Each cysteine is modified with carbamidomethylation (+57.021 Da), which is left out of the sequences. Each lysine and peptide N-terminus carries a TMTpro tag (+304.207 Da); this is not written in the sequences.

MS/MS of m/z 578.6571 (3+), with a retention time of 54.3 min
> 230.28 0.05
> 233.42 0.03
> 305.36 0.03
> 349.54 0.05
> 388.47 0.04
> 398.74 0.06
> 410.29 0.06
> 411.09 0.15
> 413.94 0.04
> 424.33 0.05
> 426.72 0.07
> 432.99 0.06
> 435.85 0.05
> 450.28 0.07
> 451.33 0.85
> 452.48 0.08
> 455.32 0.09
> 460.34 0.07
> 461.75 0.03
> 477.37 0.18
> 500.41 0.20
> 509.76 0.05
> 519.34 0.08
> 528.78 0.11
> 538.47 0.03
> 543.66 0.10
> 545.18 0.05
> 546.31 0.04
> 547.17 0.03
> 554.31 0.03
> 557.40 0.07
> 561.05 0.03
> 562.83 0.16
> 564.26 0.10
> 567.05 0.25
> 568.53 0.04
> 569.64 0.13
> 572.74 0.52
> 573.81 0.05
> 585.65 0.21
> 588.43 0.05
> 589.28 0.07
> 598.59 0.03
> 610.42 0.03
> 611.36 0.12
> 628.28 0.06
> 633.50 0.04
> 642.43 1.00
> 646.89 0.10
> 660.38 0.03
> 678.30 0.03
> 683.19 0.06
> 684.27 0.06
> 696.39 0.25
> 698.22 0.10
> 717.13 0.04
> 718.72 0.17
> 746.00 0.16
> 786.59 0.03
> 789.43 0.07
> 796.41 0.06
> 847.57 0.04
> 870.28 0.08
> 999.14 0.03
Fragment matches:
451.33	y1 +K
564.26	y2 +I
678.30	y3 +N
870.28	b5
500.41	b6²⁺ +E
528.78	b7²⁺ +G
585.65	b8²⁺ +N
642.43	b9²⁺ +I
572.74	precursor-H2O³⁺
452.48	y1 13C
Leading candidate: SYESVEGNIK (0.99)
Mods: only the fixed ones
Chemical formula: C64[13C]14H126N14[15N]4O25
Monoisotopic mass: 1732.9493 Da
Precursor error: +0.1 ppm
Bond coverage: 5 of 9
Protein match: Nuclear receptor corepressor 1 (NCOR1, O75376)
Location: 1246-1255
Species: Homo sapiens
Precursor neutral mass: 1732.949 Da

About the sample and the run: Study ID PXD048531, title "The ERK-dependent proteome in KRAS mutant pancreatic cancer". Species sampled: Homo sapiens. For digestion, trypsin was used. The peptide ions were fragmented by CID; the mass spectrometer was Orbitrap Fusion Lumos. Low-resolution MS/MS; allow 0.5 m/z on fragment masses.